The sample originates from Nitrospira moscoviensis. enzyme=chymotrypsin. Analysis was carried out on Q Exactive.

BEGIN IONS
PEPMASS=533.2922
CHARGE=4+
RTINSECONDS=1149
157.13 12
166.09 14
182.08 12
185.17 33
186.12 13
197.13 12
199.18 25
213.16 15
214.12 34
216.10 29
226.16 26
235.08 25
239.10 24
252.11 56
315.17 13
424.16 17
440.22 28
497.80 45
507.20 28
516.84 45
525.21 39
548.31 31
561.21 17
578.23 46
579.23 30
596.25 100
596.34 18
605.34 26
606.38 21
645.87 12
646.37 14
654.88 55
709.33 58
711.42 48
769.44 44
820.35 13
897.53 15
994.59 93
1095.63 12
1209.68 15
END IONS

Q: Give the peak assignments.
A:
596.25 → b6
994.59 → y8
709.33 → b7
252.11 → b2
654.88 → y11^2
711.42 → y12^2
578.23 → b6-18
497.80 → y8^2
769.44 → y6
525.21 → b5
214.12 → int(VN)
185.17 → int(IV-28)
216.10 → int(NT)
507.20 → b5-18
605.34 → y10^2
226.16 → int(PK)
235.08 → b2-17
606.38 → y5
596.34 → y10-18^2
424.16 → b4
897.53 → y7
1209.68 → y10
213.16 → int(IV)
646.37 → y11-18^2 13C
166.09 → y1
186.12 → int(VN-28)
315.17 → int(VNT)
1095.63 → y9
645.87 → y11-18^2
197.13 → y3^2

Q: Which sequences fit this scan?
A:
1) NHGDTALIVNTPKYGRKVF 0.99

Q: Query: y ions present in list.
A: y1, y3, y5, y6, y7, y8, y9, y10, y11 and y12.

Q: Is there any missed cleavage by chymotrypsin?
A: The missed-cleavage count is 2, with no cut after L7 and Y14.

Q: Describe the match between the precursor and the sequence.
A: By calculation the m/z is 533.2918, which means an error of +0.7 ppm.

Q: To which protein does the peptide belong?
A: Putative Nitrite oxidoreductase, alpha subunit (NITMOv2_4033, A0A0K2GIJ5), residues 619 to 637 (shared; other genes: 4).